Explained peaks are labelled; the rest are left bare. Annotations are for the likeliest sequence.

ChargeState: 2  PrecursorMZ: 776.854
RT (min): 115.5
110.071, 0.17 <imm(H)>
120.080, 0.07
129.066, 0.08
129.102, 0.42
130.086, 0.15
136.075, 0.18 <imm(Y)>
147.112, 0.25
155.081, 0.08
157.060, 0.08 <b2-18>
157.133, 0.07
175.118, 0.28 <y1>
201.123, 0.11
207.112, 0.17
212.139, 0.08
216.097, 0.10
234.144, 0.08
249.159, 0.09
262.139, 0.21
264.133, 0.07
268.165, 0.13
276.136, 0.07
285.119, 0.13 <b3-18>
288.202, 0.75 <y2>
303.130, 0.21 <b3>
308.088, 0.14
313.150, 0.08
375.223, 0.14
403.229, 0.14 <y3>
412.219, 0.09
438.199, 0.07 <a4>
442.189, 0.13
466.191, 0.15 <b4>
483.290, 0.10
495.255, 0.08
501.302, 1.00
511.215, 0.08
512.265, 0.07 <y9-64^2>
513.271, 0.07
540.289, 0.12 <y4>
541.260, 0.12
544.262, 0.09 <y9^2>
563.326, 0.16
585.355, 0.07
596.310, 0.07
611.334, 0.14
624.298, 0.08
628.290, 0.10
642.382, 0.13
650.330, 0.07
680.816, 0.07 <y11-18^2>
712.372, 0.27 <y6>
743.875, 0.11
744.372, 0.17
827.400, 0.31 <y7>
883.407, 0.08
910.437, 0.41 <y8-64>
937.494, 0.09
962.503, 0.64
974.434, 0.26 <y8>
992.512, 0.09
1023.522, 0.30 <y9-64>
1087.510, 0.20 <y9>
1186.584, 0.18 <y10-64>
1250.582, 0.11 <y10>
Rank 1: SSQYLM[Oxidation]DTAHDLR, probability 0.99
Chemical formula: C64H101N19O24S; Monoisotopic mass: 1551.6988 Da; Share of listed intensity explained: 42%; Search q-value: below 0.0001; Protein match: Leucine--tRNA ligase, cytoplasmic (lars1b, A0AC58IBG7); Neutral mass: 1551.693 Da; Order not shown by the fragments: S1-Q3, T8-A9

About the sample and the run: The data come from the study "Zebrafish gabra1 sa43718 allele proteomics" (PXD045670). Material from Danio rerio was analysed. Sample conditions: material: whole brain homogenate. The digest was prepared with trypsin. Instrument of acquisition: Q Exactive.